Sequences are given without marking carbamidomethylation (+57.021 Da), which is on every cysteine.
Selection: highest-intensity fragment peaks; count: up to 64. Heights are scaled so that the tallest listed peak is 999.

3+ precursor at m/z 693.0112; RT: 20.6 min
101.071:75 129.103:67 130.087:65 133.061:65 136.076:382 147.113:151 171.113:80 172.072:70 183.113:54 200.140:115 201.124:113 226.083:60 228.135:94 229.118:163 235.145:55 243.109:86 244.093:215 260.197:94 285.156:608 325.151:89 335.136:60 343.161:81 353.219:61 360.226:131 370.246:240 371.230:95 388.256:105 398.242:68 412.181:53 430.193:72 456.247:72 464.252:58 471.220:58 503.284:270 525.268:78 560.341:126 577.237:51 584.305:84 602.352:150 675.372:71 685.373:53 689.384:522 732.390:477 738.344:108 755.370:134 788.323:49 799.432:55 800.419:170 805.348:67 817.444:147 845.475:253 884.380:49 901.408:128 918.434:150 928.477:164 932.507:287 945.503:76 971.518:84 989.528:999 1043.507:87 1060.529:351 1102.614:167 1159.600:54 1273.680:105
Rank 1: IDINQGNYVDQQSVDQLK (almost certain, 98%)
Chemical formula: C88H141N25O33
Mass error: -0.3 ppm
Bond coverage: 14 of 17
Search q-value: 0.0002
Species: Vibrio cholerae
Residues whose order the peaks leave open: I1-D2, I3-N4, G6-N7
Peak labels: 101.07 Q immonium, 129.10 y1-H2O, 130.09 y1-NH3, 136.08 Y immonium, 147.11 y1, 172.07 GN internal, 200.14 IN-CO internal, 201.12 a2, 228.14 IN internal, 229.12 b2, 243.11 NQ internal, 244.09 DQ internal, 260.20 y2, 335.14 GNY internal, 343.16 DIN internal, 370.25 y3-H2O, 371.23 y3-NH3, 388.26 y3, 430.19 QSVD internal, 456.25 b4, 464.25 y8-H2O(2+), 471.22 DINQ internal, 503.28 y4, 584.31 b5, 602.35 y5, 689.38 y6, 738.34 b7-NH3, 755.37 b7, 799.43 y7-H2O, 800.42 y7-NH3, 817.44 y7, 901.41 b8-NH3, 918.43 b8, 928.48 y8-NH3, 945.50 y8, 1043.51 y9-NH3, 1060.53 y9, 1159.60 y10
Likely co-fragmented peptide: IGNLGSLGDTVNVK [z=2] - 171.11 b2, 285.16 b3, 360.23 y3, 398.24 b4, 560.34 y5, 675.37 y6, 732.39 y7, 845.48 y8, 932.51 y9, 989.53 y10, 1102.61 y11, 1273.68 y13

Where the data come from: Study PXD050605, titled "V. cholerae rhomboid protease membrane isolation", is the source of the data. Taxon: Vibrio cholerae O1 biovar El Tor str. N16961. Recorded for this sample: strain: N16961; material: membrane fraction; fraction: gel band 10. The digest was prepared with trypsin. Source instrument: Orbitrap Fusion Lumos.